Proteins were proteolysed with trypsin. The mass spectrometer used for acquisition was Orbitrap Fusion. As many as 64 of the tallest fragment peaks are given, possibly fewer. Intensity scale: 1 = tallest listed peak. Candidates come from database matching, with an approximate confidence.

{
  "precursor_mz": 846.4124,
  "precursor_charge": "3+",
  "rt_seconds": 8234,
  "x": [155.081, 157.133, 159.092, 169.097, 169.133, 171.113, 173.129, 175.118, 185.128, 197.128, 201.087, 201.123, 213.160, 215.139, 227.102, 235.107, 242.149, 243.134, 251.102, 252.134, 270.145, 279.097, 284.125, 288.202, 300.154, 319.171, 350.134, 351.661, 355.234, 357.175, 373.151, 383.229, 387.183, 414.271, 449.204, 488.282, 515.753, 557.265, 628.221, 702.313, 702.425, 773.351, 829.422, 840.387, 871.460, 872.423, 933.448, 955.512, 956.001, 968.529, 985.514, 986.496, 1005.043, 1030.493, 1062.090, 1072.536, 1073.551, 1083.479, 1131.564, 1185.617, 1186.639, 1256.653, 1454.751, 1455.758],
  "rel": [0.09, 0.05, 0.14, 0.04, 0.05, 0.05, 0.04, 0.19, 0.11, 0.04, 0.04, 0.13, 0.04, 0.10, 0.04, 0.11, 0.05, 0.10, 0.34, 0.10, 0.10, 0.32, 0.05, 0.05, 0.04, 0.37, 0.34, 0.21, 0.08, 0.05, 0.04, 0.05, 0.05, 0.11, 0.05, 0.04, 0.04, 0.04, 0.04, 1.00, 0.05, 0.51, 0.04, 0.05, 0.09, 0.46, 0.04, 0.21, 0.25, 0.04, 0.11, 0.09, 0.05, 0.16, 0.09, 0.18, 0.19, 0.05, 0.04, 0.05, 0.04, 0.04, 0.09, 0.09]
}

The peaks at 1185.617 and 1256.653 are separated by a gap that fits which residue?
Here the gap is 71.036, a match for alanine (A) with its residue mass of 71.037.

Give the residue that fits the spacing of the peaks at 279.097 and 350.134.
Spacing 71.037 -> alanine (A), residue mass 71.037.

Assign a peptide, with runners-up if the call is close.
DYAYDVLGWPTAISLVAPGNDGSR
Est. probability: 0.99

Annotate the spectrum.
155.081 [PG internal] | 157.133 [AI-28 internal] | 159.092 [Imm-W] | 169.097 [AP internal] | 171.113 [LG internal] | 173.129 [IS-28 internal] | 175.118 [y1] | 185.128 [AI internal] | 201.123 [IS internal] | 213.160 [VL internal] | 235.107 [YA internal] | 251.102 [a2] | 252.134 [PTA-18 internal] | 270.145 [PTA internal] | 279.097 [b2] | 319.171 [y3] | 350.134 [b3] | 351.661 [y7(2+)] | 383.229 [PTAI internal] | 387.183 [y8(2+)] | 449.204 [AYDV internal] | 628.221 [b5] | 702.313 [y7] | 773.351 [y8] | 872.423 [y9] | 955.512 [y19(2+)] | 985.514 [y10] | 1072.536 [y11] | 1083.479 [b9] | 1185.617 [y12] | 1256.653 [y13] | 1454.751 [y15] | 1455.758 [y15 M+1]

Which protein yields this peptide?
Acetyltransferase, GNAT family (SPO3247, Q5LNF8, Ruegeria pomeroyi), residues 115 to 138.

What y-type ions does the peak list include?
y1, y3, y7, y8, y9, y10, y11, y12, y13, y15 and y19.